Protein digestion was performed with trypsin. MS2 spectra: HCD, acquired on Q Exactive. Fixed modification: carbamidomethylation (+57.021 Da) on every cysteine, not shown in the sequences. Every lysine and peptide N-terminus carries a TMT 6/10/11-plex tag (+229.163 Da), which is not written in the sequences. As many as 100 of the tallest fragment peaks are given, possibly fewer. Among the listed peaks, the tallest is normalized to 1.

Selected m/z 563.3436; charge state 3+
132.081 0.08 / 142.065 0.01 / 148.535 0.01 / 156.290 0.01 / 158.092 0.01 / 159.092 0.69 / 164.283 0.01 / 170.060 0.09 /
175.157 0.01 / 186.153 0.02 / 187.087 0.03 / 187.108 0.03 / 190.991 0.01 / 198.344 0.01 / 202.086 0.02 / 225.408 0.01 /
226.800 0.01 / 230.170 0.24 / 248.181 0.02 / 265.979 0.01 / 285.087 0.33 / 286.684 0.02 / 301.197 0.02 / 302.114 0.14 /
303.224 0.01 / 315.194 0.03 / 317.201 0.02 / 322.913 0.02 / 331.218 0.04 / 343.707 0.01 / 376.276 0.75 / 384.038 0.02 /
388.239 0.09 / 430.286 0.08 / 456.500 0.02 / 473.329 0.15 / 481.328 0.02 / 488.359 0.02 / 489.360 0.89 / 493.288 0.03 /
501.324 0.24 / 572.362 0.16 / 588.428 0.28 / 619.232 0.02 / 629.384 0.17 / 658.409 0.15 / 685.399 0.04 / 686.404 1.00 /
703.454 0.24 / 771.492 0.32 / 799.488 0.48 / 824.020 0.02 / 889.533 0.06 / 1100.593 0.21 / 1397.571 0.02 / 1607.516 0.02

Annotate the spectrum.
immonium W at 159.092; whole tag at 230.170; int. WD at 302.114; a1 at 303.224; b1 at 331.218; y1 at 376.276; b2 at 388.239; a3 at 473.329; y2 at 489.360; b3 at 501.324; b4 at 572.362; y3 at 588.428; b5 at 629.384; a6 at 658.409; b6 at 686.404; y4 at 703.454; a7 at 771.492; b7 at 799.488; y5 at 889.533; b9 at 1100.593

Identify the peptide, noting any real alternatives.
TGIAGGLWDVLK
Est. probability: 0.99
Next best: none in contention

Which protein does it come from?
Macrophage mannose receptor 1 (MRC1, P22897), residues 605 to 616.

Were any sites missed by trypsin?
No, none.

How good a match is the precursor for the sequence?
The mass error is +0.9 ppm, as the calculated m/z is 563.3431.